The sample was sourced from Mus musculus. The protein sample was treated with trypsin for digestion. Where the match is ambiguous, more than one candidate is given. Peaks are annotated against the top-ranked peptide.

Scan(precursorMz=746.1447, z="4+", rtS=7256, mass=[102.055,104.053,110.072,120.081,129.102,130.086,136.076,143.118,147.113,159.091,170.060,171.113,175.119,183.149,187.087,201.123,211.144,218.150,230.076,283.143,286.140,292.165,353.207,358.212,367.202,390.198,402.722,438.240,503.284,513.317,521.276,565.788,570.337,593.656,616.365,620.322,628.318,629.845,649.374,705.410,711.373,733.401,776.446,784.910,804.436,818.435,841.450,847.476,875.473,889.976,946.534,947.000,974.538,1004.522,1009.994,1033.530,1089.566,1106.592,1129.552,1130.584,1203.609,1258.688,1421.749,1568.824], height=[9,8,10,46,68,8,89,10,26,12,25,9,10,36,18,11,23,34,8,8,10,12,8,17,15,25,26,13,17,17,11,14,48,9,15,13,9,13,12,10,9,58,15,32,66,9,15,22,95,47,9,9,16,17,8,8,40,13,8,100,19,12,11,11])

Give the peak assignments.
y1 = 147.113 | y2 = 218.150 | y4 = 390.198 | y5 = 503.284 | y6 = 616.365 | y8 = 818.435 | y10 = 1033.530 | y11 = 1130.584 | y11^2 = 565.788 | y12 = 1258.688 | y12^2 = 629.845 | y13 = 1421.749 | y13^2 = 711.373 | y14 = 1568.824 | y14^2 = 784.910 | y15^2 = 841.450 | y16^2 = 889.976 | y16^3 = 593.656 | y17^2 = 947.000 | y18^2 = 1004.522 | b5 = 513.317 | b6 = 570.337 | b7 = 733.401 | b7^2 = 367.202 | b8 = 804.436 | b8^2 = 402.722 | b9 = 875.473 | b9^2 = 438.240 | b10 = 974.538 | b11 = 1089.566 | b12 = 1203.609 | y1-18 = 129.102 | y1-17 = 130.086 | y2-17 = 201.123 | y4-17^2 = 187.087 | a8 = 776.446 | a9 = 847.476 | internal LG-28 = 143.118 | internal LG = 171.113 | internal PI-28 = 183.149 | internal PI = 211.144 | internal DN = 230.076 | internal AVD = 286.140 | internal YK = 292.165 | internal PIF = 358.212 | internal PIFY = 521.276 | internal PIFYK = 649.374 | imm(M) = 104.053 | imm(F) = 120.081 | imm(Y) = 136.076

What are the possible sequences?
RSLGVGYAAVDNPIFYKPNTAMLLGDAK
Est. probability: 99%

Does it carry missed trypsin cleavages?
n = 1; after R1.

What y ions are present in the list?
y1, y2, y4, y5, y6, y8, y10, y11, y12, y13, y14, y15, y16, y17 and y18.